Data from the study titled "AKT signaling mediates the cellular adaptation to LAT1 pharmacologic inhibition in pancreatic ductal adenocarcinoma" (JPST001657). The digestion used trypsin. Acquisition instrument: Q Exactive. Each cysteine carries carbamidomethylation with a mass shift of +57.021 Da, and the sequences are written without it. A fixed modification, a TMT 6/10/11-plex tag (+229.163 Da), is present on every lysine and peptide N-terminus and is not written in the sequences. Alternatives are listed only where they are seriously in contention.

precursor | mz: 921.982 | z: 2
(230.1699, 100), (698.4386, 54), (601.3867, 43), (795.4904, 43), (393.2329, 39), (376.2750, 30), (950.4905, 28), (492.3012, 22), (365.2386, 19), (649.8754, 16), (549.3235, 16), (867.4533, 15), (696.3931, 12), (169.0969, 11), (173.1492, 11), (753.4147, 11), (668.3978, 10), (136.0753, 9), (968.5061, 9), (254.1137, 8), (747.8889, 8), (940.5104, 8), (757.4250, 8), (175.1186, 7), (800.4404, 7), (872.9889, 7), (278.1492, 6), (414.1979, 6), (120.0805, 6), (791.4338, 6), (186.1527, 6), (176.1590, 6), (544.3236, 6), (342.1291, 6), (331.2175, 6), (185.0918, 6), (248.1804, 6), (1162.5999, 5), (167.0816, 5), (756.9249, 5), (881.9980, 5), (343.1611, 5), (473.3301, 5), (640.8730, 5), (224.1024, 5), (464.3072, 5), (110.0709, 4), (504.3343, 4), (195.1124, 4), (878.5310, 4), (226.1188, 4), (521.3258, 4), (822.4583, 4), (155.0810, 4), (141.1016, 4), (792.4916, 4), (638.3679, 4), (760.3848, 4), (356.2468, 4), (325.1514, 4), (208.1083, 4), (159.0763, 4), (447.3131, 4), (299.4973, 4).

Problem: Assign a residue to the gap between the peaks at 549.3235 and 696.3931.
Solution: That is a gap of 147.0696, so it matches phenylalanine (F) (residue mass 147.0684).

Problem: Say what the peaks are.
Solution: y1 = 376.28, y2 = 504.33, y3 = 601.39, y4 = 698.44, y5 = 795.49, b1 = 393.23, b2 = 492.30, b3 = 549.32, b4 = 696.39, b5 = 753.41, b6 = 867.45, y6-H3PO4 = 878.53, b7-H3PO4 = 950.49, a1 = 365.24, a2 = 464.31, a3 = 521.33, a4 = 668.40, parent-H3PO4++ = 872.99, PP internal = 195.11, PQ internal = 226.12, F immonium = 120.08, Y immonium = 136.08, cleaved tag = 230.17

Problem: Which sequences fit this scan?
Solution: YVGFGNT(ph)PPPQK, 99%

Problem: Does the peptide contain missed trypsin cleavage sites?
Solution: No site was missed.